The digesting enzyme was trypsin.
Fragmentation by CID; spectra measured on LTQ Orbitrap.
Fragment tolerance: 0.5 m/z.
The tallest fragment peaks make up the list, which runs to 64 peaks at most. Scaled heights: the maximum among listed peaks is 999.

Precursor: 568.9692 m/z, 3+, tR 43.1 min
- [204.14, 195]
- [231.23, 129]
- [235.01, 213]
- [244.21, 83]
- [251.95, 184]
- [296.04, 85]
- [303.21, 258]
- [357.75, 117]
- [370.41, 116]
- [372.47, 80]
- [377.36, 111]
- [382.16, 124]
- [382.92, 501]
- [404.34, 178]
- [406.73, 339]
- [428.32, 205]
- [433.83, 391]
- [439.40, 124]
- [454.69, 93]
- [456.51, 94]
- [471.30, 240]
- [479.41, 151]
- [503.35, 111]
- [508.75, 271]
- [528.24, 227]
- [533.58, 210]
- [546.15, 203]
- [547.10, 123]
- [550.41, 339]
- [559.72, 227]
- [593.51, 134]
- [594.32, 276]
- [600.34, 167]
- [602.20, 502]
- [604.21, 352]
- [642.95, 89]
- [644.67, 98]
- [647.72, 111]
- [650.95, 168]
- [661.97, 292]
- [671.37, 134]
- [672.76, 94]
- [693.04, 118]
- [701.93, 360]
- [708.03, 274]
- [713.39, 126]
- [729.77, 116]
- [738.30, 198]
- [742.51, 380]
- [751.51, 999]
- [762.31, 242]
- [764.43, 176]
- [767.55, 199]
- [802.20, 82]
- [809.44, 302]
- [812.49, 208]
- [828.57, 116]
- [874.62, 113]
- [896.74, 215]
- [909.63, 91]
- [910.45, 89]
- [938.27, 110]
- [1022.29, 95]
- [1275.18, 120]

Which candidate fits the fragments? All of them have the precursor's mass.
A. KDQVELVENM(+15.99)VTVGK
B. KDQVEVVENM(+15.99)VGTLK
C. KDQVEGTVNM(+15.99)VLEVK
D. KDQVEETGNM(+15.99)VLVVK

Chosen: A (KDQVELVENM(+15.99)VTVGK). The b and y ions that match come to 19 for A, 9 for B, 5 for C and 5 for D.

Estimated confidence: 0.99
Fragment matches: 204.14 [y2], 244.21 [b2], 303.21 [y3], 382.92 [y7^2+], 404.34 [y4], 406.73 [b7^2+], 471.30 [b4 or b8^2+], 503.35 [y5], 528.24 [b9^2+], 600.34 [b5], 602.20 [b10^2+], 693.04 [b12-H2O^2+], 701.93 [b12^2+], 713.39 [b6], 742.51 [b13-H2O^2+], 751.51 [b13^2+], 764.43 [y7], 812.49 [b7]